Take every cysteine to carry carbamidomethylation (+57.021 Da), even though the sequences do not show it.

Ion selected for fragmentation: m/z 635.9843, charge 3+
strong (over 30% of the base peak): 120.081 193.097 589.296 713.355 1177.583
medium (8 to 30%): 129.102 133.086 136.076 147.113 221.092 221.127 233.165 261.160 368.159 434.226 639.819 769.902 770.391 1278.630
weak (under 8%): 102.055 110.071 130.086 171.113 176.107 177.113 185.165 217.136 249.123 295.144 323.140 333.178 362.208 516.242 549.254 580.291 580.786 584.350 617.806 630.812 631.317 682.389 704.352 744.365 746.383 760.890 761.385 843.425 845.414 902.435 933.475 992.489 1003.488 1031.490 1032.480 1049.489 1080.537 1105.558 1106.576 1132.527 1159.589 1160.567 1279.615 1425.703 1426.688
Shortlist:
* GYFLFTPFIRDDTGEK (0.99)
Precursor error: +0.1 ppm
Intensity explained: 81%
Cleavages seen: 11 of 15
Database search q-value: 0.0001
Measured neutral mass: 1904.931 Da
Residues whose order the peaks leave open: G1-Y2, I9-D11, G14-E15
Labelled peaks:
* 147.11 = y1
* 333.18 = y3
* 434.23 = y4
* 549.25 = y5
* 933.48 = y8
* 1080.54 = y9
* 1177.58 = y10
* 589.30 = y10 2+
* 1278.63 = y11
* 639.82 = y11 2+
* 1425.70 = y12
* 713.36 = y12 2+
* 769.90 = y13 2+
* 843.43 = y14 2+
* 221.09 = b2
* 368.16 = b3
* 129.10 = y1-H2O
* 130.09 = y1-NH3
* 1159.59 = y10-H2O
* 1160.57 = y10-NH3
* 580.29 = y10-H2O 2+
* 580.79 = y10-NH3 2+
* 630.81 = y11-H2O 2+
* 631.32 = y11-NH3 2+
* 704.35 = y12-H2O 2+
* 760.89 = y13-H2O 2+
* 761.39 = y13-NH3 2+
* 193.10 = a2
* 221.13 = internal FT-CO
* 233.17 = internal FL-CO
* 249.12 = internal FT
* 261.16 = internal FL
* 362.21 = internal LFT
* 744.37 = internal PFIRDD
* 102.06 = immonium E
* 120.08 = immonium F
* 136.08 = immonium Y

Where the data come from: This one is from Saccharomyces cerevisiae. Sample conditions: material: mitochondria. Proteins were proteolysed with trypsin. Spectrometer: Orbitrap Exploris 480.